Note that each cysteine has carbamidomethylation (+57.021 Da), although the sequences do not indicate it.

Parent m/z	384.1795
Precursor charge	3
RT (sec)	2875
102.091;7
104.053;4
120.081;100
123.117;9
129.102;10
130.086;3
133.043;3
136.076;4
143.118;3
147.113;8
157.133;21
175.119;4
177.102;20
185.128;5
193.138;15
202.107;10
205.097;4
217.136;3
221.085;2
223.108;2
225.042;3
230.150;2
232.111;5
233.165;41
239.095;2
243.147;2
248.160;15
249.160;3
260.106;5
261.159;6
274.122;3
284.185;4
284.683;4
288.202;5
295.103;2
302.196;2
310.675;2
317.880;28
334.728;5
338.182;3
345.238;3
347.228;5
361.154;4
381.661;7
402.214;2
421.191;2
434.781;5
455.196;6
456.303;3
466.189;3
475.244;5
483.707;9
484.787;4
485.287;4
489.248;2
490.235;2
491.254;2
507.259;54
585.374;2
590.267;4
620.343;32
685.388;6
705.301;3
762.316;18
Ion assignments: Imm-F = 120.081, a2 = 157.133, y6 = 762.316, y8++ = 483.707, y6++ = 381.661, y7++ = 455.196, y3 = 475.244, b2 = 185.128, y1 = 175.119, y4 = 590.267, Imm-Y = 136.076, y5 = 705.301, y2 = 338.182
Candidate peptides: {"ALGFGDDHYR": "very high, 99%"}
Modifications: none; Elemental formula: C51H71N15O16; Calculated monoisotopic mass: 1149.5203 Da; Matched intensity: 33%; Bond coverage: 8 of 9; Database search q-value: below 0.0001; Observed mass: 1149.517 Da

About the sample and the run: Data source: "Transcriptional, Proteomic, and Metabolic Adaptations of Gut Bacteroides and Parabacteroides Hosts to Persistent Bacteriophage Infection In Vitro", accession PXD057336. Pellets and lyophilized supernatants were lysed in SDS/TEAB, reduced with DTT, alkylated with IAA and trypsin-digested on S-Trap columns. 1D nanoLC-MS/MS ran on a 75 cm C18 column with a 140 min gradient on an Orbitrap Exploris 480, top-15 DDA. The peptides come from proteins digested with trypsin. Spectra were recorded on Orbitrap Exploris 480 using HCD fragmentation.